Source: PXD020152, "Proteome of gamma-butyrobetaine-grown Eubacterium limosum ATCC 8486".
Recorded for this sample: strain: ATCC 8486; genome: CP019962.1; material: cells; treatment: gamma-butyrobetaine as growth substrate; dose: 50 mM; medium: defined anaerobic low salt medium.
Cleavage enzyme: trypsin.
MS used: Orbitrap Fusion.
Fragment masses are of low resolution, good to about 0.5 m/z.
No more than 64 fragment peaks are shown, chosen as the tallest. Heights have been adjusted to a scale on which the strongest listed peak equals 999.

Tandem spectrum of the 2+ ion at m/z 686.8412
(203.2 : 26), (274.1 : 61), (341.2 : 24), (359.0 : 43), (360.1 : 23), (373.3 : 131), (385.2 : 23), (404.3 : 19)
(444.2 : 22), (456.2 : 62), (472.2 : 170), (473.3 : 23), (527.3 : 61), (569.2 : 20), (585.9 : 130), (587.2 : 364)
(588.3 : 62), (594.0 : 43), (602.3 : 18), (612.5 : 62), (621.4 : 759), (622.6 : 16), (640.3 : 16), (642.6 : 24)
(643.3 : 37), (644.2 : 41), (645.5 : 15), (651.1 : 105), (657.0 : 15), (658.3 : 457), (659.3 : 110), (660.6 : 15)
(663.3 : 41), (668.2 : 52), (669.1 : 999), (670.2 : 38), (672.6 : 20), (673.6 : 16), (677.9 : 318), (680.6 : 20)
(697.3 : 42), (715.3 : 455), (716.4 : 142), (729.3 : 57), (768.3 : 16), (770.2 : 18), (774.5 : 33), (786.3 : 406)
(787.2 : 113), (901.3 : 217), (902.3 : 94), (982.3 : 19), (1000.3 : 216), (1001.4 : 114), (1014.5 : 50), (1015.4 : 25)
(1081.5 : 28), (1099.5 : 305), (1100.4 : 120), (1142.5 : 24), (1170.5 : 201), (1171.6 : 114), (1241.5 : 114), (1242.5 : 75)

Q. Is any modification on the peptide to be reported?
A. Modifications to report: none.

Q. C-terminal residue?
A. Leucine or isoleucine, L/I.

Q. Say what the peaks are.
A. 203.2 y2, 274.1 y3, 373.3 y4, 658.3 y7, 729.3 y8, 1014.5 y11, 359.0 b3, 644.2 b6, 715.3 b7, 1000.3 b10, 1099.5 b11, 1170.5 b12, 1241.5 b13, 640.3 y7-H2O, 341.2 b3-H2O, 697.3 b7-H2O, 982.3 b10-H2O, 1081.5 b11-H2O, 444.2 a4, 1142.5 a12, 472.2 y5 or b4, 587.2 y6 or b5, 786.3 y9 or b8, 901.3 b9 or y10, 677.9 p-H2O++, 659.3 y7 M+1, 716.4 b7 M+1, 1001.4 b10 M+1, 1015.4 y11 M+1, 1100.4 b11 M+1, 1171.6 b12 M+1, 1242.5 b13 M+1

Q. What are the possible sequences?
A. {"GDWLDGAADVVAAL": "99%"}